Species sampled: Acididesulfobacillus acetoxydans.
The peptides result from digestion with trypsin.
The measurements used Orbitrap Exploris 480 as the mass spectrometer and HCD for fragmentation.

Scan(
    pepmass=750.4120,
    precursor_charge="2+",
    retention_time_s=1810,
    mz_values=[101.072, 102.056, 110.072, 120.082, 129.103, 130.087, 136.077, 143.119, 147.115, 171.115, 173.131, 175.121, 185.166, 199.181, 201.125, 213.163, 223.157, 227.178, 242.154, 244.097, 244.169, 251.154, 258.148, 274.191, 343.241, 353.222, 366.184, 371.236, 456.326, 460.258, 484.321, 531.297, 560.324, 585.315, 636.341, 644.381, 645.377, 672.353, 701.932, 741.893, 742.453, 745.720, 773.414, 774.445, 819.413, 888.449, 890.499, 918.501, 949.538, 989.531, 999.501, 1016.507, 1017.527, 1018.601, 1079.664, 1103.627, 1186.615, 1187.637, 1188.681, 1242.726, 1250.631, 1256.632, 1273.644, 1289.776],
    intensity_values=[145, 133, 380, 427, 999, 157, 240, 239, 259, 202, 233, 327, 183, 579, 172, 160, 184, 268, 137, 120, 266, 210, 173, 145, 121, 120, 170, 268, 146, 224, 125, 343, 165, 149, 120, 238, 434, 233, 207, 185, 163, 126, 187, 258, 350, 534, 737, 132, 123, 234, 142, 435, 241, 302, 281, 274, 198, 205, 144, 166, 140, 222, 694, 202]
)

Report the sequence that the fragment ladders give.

Precursor at m/z 750.4120 and 2+, hence neutral mass 1498.809 Da.

Beginning at water plus a proton (19.018), read the y ions from the C-terminus:
y1 175.121: +156.103 = R
y2 274.191: +99.070 = V
y ion 460.258: +186.067 = a gap that could be W, or A + D, or E + G
y ion 531.297: +71.039 = A
y ion 644.381: +113.084 = L/I
y ion 773.414: +129.033 = E
y ion 888.449: +115.035 = D
y ion 1016.507: +128.058 = Q
y ion 1186.615: +170.108 = a gap that could be A + V, or G + L/I
y ion 1273.644: +87.029 = S
Whole peptide (MH+) minus the last y ion: 226.17 = a gap consistent with L/I + L/I

Reading the b ions from the N-terminus, with a proton (1.007) as the start:
b2 227.178: +226.171 = a gap consistent with L/I + L/I
b4 371.236: +144.058 = a gap that could be G + S
b5 484.321: +113.085 = L/I

From b 371.236, y 1186.615 and the neutral mass: 57.03 = G

These steps get as far as <226.171>SGLQDELA<186.067>VR, leaving the gaps open. Read L as L or I.

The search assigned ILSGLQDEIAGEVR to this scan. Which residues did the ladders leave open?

226.171 Da is IL, whose residues add up to 226.168.
186.067 Da is GE, whose residues add up to 186.064.
Calculated mass 1498.799 Da; observed 1498.809 Da.

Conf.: 99%
Interpreted peaks: Imm-Q = 101.072, Imm-E = 102.056, y1 = 175.121, a2 = 199.181, b2 = 227.178, int(IAG) = 242.154, int(LSG) = 258.148, y2 = 274.191, a4 = 343.241, b4-H2O = 353.222, b4 = 371.236, a5 = 456.326, y4 = 460.258, b5 = 484.321, y5 = 531.297, y6 = 644.381, precursor-NH3 2+ = 741.893, y7 = 773.414, y8 = 888.449, y9-NH3 = 999.501, y9 = 1016.507, y11 = 1186.615, y12-NH3 = 1256.632, y12 = 1273.644